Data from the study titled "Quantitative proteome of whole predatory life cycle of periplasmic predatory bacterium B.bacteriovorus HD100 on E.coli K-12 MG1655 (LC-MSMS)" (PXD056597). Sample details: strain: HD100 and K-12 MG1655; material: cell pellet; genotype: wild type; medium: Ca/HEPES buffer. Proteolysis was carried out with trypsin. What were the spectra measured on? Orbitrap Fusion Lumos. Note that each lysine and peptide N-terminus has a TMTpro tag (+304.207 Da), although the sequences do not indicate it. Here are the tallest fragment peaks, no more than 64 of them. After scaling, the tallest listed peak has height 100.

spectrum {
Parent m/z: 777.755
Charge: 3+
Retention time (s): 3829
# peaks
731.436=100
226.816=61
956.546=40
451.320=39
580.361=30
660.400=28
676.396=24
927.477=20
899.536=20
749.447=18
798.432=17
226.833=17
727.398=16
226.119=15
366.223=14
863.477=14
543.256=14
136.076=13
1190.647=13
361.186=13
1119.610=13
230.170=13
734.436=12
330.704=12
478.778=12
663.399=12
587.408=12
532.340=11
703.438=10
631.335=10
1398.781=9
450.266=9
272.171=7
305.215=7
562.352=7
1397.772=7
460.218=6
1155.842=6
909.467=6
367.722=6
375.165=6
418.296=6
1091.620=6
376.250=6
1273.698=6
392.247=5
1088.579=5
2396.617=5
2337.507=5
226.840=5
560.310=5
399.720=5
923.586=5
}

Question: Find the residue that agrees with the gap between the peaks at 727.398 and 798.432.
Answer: The match is alanine (A): gap 71.034, residue mass 71.037.

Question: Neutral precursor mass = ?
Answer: 2330.243 Da, calculated as (m/z − 1.00728) × 3.

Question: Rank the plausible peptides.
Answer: LNQAPAGYATIEAM[Oxidation]EK, 0.99

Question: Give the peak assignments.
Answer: y1 at 451.320, y2 at 580.361, y3 at 727.398, y4 at 798.432, y4^2 at 399.720, y5 at 927.477, b1 at 418.296, b2 at 532.340, b3 at 660.400, b4 at 731.436, b7 at 956.546, b8 at 1119.610, b9 at 1190.647, y2-18 at 562.352, y3-64 at 663.399, y4-64 at 734.436, y4-64^2 at 367.722, y5-64 at 863.477, y5-18 at 909.467, a4 at 703.438, a8 at 1091.620, internal PAG at 226.119, internal PAGYA at 460.218, Y immonium at 136.076, whole tag at 305.215